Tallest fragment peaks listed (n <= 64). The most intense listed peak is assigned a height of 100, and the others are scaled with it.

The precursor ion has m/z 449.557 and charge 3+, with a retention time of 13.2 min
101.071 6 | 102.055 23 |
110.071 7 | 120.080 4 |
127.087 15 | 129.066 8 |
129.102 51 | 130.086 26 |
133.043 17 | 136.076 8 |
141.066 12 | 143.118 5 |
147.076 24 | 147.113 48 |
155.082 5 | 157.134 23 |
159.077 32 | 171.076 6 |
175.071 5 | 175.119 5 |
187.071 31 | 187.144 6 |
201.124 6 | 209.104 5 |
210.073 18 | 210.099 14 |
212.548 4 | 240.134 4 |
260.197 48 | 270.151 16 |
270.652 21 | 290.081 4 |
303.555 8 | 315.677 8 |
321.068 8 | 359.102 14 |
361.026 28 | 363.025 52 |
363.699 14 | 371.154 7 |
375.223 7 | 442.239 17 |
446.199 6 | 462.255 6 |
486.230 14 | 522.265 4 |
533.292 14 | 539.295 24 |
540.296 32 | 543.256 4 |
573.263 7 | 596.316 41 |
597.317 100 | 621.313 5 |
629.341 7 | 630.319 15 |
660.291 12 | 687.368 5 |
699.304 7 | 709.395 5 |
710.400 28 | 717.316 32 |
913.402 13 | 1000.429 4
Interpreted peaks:
147.113  y1 +K
260.197  y2 +L
375.223  y3 +N[+0.9840]
462.255  y4 +S
533.292  y5 +A
315.677  y6(2+) +P
687.368  y7 +G
630.319  y12(2+)
175.071  b2 +SS
446.199  b4 +DR
660.291  b6 +VD
717.316  b7 +G
129.102  y1-H2O
130.086  y1-NH3
621.313  y12-H2O(2+)
699.304  b7-H2O
147.076  a2
371.154  internal PASN[+0.9840]
486.230  internal DRVD
Sequence: SSDRVDGPASN[+0.9840]LK
Reliability: confident
Formula: C54H91N17O23 | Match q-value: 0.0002 | Protein: Collagen alpha-3(VI) chain (COL6A3, P12111) | Measured neutral mass: 1345.649 Da | Residues whose order the peaks leave open: D3-R4, V5-D6

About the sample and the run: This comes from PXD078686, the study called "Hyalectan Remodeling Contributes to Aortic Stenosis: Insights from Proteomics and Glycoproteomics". The sample was sourced from Homo sapiens. Sample conditions: material: aortic valve leaflet; extract: 4 M guanidine hydrochloride extract (core matrisome), deglycosylated. Cleavage enzyme: trypsin. Data were collected with HCD fragmentation on Q Exactive HF.